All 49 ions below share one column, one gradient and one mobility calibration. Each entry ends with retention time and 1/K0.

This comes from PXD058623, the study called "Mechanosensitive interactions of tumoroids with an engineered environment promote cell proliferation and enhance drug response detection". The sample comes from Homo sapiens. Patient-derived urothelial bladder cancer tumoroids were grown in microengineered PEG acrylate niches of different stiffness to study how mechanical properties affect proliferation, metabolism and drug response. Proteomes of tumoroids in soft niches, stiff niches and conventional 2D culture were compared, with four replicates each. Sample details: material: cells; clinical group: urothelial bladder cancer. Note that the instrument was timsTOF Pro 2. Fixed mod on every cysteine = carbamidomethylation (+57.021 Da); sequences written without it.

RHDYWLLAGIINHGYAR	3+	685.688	36.0	0.935
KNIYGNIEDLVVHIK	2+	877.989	34.6	1.104
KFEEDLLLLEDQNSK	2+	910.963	31.8	1.079
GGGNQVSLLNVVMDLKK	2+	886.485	38.6	1.122
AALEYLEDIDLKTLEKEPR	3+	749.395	35.1	0.942
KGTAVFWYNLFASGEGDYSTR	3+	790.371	39.5	0.888
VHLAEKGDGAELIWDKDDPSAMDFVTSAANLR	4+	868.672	35.9	1.069
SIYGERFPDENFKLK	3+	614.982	25.9	0.838
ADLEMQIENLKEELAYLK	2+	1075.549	41.9	1.242
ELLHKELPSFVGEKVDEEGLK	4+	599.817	27.4	0.881
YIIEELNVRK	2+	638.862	24.1	0.940
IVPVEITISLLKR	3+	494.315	38.3	0.803
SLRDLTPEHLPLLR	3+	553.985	31.4	0.796
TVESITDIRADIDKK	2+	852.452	22.8	1.083
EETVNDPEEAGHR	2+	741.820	7.6	0.919
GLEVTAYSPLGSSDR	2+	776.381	29.4	0.983
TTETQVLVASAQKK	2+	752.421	14.9	1.032
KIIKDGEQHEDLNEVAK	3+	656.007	9.9	0.875
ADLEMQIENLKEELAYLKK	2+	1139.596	38.9	1.241
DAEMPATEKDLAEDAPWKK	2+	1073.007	25.4	1.217
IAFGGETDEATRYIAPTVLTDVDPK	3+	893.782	35.5	1.112
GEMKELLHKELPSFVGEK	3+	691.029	29.0	0.866
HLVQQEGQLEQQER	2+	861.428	10.6	1.031
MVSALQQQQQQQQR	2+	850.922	12.0	1.018
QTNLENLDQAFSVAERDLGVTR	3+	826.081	41.1	1.031
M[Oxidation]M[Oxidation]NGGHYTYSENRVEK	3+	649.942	7.6	0.852
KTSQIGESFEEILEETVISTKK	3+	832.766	40.0	0.996
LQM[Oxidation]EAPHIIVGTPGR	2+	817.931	20.5	1.038
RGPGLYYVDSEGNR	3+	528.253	17.7	0.793
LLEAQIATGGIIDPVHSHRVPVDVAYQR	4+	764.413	31.0	0.965
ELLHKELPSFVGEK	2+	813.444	23.6	1.058
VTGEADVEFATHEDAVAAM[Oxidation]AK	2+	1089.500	26.8	1.235
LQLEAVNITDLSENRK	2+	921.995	31.1	1.125
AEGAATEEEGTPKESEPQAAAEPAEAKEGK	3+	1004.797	10.0	1.019
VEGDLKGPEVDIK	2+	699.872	18.2	0.986
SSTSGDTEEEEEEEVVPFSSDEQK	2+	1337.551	25.8	1.230
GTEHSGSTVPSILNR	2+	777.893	18.3	0.983
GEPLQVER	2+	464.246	12.7	0.762
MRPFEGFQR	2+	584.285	19.9	0.873
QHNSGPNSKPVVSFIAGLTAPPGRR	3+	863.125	30.9	1.059
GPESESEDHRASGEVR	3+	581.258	5.8	0.788
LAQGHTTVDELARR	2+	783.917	11.6	1.049
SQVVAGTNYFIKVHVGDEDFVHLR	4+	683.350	32.6	0.892
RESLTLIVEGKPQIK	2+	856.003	23.1	1.061
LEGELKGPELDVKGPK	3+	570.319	19.0	0.838
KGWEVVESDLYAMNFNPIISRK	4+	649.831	38.1	0.860
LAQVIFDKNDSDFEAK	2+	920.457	25.7	1.132
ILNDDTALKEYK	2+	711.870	17.5	0.974
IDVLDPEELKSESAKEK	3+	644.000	23.2	0.887